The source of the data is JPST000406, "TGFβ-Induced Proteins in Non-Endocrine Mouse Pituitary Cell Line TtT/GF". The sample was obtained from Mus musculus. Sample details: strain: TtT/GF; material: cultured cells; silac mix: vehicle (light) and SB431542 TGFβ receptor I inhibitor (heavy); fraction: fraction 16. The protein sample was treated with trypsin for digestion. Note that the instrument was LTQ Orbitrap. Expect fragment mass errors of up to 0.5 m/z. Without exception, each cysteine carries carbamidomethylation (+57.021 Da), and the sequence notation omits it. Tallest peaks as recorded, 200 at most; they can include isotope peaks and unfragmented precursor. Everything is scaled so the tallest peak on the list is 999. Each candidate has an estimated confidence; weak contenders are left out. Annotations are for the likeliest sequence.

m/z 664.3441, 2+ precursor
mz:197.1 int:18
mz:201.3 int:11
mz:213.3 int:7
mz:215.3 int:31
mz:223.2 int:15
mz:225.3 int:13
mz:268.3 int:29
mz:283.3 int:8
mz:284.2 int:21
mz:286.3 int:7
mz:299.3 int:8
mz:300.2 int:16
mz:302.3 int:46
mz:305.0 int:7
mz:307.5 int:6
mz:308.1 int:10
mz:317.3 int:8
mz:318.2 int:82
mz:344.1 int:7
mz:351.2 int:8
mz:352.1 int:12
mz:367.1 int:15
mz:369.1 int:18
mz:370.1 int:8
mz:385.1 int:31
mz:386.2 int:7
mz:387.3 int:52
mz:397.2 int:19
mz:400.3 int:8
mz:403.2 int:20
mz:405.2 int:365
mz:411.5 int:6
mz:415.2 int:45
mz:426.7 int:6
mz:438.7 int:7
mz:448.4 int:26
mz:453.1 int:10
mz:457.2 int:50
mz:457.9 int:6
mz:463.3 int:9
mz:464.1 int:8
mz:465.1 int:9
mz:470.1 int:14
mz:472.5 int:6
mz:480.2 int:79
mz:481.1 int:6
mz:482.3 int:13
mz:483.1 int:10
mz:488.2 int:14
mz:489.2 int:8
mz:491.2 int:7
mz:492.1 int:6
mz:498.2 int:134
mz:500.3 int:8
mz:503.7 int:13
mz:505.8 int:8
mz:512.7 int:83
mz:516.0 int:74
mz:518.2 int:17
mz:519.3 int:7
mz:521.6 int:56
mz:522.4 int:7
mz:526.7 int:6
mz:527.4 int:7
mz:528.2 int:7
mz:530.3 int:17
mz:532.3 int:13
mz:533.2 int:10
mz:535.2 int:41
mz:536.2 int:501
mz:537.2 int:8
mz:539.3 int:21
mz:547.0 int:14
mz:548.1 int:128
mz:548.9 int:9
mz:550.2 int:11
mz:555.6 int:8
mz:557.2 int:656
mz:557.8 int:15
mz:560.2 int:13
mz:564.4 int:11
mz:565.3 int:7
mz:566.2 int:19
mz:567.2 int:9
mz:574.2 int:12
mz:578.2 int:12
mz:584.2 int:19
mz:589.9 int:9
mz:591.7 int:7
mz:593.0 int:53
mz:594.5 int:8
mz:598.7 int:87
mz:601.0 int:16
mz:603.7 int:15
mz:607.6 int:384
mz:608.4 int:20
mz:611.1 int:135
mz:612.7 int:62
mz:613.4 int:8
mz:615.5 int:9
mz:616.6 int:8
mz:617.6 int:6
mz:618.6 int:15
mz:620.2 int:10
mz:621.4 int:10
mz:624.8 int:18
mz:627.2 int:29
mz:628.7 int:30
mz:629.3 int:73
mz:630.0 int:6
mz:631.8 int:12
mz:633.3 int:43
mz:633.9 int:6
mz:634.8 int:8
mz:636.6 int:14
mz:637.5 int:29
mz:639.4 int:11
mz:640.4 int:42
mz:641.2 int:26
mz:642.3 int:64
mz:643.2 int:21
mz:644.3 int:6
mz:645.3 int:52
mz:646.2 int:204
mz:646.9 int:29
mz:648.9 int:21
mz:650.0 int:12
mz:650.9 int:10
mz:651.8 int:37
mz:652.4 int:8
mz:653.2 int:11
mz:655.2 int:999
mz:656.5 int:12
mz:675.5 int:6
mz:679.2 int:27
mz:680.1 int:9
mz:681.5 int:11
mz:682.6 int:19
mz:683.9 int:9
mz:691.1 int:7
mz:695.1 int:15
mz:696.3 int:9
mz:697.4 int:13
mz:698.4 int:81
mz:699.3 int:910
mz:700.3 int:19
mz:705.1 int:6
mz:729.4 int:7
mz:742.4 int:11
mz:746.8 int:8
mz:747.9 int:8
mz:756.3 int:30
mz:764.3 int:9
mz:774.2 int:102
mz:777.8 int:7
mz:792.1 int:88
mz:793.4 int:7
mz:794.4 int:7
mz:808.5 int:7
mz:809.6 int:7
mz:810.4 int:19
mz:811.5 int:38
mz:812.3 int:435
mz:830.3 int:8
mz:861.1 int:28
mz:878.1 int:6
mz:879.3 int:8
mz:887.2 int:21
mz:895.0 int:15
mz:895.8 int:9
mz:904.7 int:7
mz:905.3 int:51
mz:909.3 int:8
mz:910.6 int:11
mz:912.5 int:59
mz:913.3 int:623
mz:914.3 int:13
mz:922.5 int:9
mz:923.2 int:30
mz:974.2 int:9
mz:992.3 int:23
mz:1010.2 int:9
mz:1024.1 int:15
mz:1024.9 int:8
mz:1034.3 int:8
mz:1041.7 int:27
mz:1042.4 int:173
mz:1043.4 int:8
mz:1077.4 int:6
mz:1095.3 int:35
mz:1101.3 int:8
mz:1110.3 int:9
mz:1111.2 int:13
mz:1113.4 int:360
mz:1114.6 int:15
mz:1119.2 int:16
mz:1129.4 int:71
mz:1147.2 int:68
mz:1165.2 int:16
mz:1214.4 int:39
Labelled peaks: 318.2 y2, 405.2 y3, 536.2 y4, 699.3 y5, 812.3 y6, 913.3 y7, 457.2 y7^2, 1042.4 y8, 521.6 y8^2, 1113.4 y9, 557.2 y9^2, 1214.4 y10, 607.6 y10^2, 415.2 b4, 516.0 b5, 629.3 b6, 792.1 b7, 923.2 b8, 512.7 y8-H2O^2, 548.1 y9-H2O^2, 598.7 y10-H2O^2, 268.3 b3-H2O, 498.2 b5-H2O, 611.1 b6-H2O, 774.2 b7-H2O, 905.3 b8-H2O, 992.3 b9-H2O, 1129.4 b10-H2O, 655.2 parent-H2O^2, 537.2 y4+i, 700.3 y5+i, 914.3 y7+i, 1043.4 y8+i
Best match: ITAETLYMSHR(+6.02) (confidence 0.99)
Monoisotopic mass: 1326.6698 Da
Precursor error: +2.9 ppm
Cleavages seen: 9 of 10
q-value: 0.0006
From protein: Extended synaptotagmin-1 (Esyt1, Q3U7R1)